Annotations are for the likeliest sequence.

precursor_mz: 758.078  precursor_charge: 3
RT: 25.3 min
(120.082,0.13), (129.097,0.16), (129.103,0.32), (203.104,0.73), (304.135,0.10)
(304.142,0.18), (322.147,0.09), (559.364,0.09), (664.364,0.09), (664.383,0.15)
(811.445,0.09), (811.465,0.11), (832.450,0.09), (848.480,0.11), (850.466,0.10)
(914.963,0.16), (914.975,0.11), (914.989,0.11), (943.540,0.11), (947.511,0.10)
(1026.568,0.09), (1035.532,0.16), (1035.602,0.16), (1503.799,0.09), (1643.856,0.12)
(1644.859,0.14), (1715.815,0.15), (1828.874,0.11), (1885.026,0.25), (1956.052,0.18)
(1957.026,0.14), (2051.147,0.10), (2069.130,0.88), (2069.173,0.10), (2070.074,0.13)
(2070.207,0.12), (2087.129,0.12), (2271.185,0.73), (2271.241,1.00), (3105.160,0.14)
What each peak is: [(203.10, "y(2)"), (304.14, "b(3)-H2O"), (914.96, "b(17)²⁺"), (1035.53, "b(19)²⁺"), (1715.82, "b(16)"), (1957.03, "b(18)"), (120.08, "imm F"), (2070.07, "b(19)"), (848.48, "b(8)"), (1828.87, "b(17)"), (947.51, "y(9)"), (322.15, "b(3)"), (1026.57, "b(19)-H2O²⁺")]
Plausible peptides:
- SPHGKDLLFKDSADGFLKIPS	0.90
Modified residues: none; Elemental formula: C104H162N26O31; Monoisotopic mass: 2271.1899 Da; Intensity explained: 28%; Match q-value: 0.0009; Protein match: Serotransferrin (TF, Q29443); Position in protein: 310-330; Taxon: Bos taurus

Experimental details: The sample was prepared from Homo sapiens. Experimental condition: run type: fraction series; strain: IHW09063; material: HLA-homozygous B lymphoblastoid cells; medium: RPMI with 15% fetal bovine serum and sodium pyruvate; extract: HLA-DQ-bound peptides (SPVL3 antibody affinity eluate); fraction: RP-HPLC fraction 23. Protease: none. The experiment used TripleTOF 5600 as its mass spectrometer.